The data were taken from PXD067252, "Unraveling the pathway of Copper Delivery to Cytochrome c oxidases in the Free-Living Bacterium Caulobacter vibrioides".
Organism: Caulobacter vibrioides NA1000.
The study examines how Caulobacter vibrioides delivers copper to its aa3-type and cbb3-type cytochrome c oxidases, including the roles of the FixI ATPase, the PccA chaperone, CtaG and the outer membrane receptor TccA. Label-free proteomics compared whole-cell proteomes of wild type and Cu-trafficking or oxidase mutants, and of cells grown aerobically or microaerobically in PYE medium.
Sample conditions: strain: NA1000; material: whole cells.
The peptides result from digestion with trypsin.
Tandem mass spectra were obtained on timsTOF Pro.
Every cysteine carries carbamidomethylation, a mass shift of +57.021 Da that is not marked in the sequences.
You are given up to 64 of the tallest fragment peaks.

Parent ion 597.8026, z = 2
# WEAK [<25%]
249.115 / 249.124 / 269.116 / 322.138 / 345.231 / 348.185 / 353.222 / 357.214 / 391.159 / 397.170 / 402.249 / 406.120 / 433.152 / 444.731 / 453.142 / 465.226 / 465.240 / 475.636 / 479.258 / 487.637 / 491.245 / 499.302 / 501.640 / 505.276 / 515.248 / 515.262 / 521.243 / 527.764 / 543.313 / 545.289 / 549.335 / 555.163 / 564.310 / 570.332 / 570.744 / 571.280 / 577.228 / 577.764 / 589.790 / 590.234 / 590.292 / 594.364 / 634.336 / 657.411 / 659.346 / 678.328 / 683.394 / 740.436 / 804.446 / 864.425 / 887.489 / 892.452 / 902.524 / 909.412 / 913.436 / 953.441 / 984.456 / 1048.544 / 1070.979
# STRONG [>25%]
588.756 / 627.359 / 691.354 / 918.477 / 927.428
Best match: FENLGAQM[Oxidation]IR
Confidence: fairly confident
Monoisotopic mass: 1193.5863 Da | Precursor error: +3.6 ppm | Matched intensity: 31% | Backbone bonds with an ion: 4 of 9 | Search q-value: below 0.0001 | Organism: Caulobacter vibrioides | Residues whose order the peaks leave open: F1-E2, A6-R10
What each peak is: 249.124 [a2] | 391.159 [b3] | 515.262 [y9-H2O++] | 545.289 [y4-H2O] | 570.332 [y5-CH4SO] | 627.359 [y6-CH4SO] | 634.336 [y5] | 691.354 [y6] | 740.436 [y7-CH4SO] | 804.446 [y7] | 918.477 [y8]